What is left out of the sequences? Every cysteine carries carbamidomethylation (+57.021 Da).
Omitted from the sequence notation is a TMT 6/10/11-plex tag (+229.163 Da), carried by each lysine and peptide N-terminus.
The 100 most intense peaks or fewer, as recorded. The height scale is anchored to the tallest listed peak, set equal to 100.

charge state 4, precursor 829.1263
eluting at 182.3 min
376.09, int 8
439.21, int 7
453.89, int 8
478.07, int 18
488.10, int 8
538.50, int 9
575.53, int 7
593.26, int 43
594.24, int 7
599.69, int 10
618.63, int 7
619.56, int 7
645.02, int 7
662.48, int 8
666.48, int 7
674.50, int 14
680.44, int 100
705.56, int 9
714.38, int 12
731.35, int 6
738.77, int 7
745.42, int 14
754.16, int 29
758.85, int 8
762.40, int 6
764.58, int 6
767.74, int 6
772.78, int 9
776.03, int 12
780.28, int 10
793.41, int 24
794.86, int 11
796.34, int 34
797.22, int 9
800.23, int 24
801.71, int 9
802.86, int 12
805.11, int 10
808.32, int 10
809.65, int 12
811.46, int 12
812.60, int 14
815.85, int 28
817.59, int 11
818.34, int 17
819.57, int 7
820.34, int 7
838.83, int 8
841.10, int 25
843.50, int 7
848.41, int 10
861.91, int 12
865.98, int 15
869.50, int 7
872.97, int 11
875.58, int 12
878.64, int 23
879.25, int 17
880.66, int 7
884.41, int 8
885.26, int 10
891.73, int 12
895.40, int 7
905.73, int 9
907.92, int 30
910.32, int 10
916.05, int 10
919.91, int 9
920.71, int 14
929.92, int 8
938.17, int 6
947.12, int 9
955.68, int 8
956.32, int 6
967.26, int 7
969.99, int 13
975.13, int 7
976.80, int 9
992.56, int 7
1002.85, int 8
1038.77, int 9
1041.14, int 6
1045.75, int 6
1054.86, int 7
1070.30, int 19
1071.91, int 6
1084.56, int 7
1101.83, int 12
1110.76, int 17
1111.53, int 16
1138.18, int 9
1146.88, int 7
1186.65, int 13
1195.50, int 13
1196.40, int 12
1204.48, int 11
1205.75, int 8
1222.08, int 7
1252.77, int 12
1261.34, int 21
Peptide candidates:
1) LSTSSLSSTGSSSLLEDS[Phospho]EDDLLSDSESR | 0.30
2) LSTSSLSSTGSS[Phospho]SLLEDSEDDLLSDSESR | 0.25
3) LSTSSLSSTGSSS[Phospho]LLEDSEDDLLSDSESR | 0.10
4) LSTSSLSSTGS[Phospho]SSLLEDSEDDLLSDSESR | 0.10
Precursor neutral mass: 3312.476 Da
Assigned peaks (first sequence):
478.07,y4
593.26,y5
594.24,y5 isotope
680.44,y6
705.56,b5
793.41,y7
818.34,b6
838.83,y14++
895.40,y15++
992.56,b8
1261.34,b22++

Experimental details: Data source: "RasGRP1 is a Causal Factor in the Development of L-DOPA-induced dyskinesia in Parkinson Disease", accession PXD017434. The material is from Mus musculus. The sample: material: striatum; treatment: L-DOPA; extract: phosphopeptide enrichment (Fe-NTA). Digestion enzyme: trypsin. Peptides were fragmented with CID and the spectra were recorded on Orbitrap Fusion. MS2 resolution: low (0.5 m/z tolerance).